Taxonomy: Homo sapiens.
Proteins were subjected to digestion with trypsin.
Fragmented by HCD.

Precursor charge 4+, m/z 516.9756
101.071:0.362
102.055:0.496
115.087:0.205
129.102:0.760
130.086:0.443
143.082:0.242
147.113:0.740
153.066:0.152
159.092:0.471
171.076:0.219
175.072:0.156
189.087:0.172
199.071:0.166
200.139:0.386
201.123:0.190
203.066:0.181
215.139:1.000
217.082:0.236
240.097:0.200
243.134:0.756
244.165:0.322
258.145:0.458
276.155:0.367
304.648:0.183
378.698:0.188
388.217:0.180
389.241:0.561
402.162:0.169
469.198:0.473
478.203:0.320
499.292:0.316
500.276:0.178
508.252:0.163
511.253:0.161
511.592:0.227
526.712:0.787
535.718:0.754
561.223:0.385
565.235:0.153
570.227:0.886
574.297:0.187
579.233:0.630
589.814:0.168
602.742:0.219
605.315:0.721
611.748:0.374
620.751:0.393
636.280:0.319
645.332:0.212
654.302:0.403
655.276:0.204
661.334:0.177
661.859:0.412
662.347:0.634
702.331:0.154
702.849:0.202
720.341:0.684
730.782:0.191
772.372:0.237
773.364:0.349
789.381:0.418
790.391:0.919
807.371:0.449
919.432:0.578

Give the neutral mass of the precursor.
The neutral mass is 2063.873 Da, from (m/z − 1.00728) × 4.

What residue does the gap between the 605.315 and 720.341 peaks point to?
The peaks are 115.026 apart, matching aspartate (D) with residue mass 115.027.

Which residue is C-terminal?
The residue is lysine (K).

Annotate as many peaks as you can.
y1+ 147.113, y2+ 276.155, y3+ 389.241, y5+ 605.315, y6+ 720.341, y7+ 807.371, b2+ 217.082, b8++ 478.203, b9++ 535.718, b10++ 579.233, b13++ 730.782, y1-H2O+ 129.102, y1-NH3+ 130.086, y2-H2O+ 258.145, y4-H2O+ 500.276, y6-H2O+ 702.331, b2-H2O+ 199.071, b6-H2O+ 636.280, b8-H2O++ 469.198, b9-H2O++ 526.712, b10-H2O++ 570.227, b11-H2O++ 620.751, a1+ 102.055, a2+ 189.087, internal DS-CO 175.072, internal DS 203.066, internal EL-CO 215.139, internal EL 243.134, imm. W 159.092

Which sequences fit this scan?
ESGRSHWDDSTSDSELEK
Certainty: 0.99

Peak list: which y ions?
y1, y2, y3, y5, y6 and y7.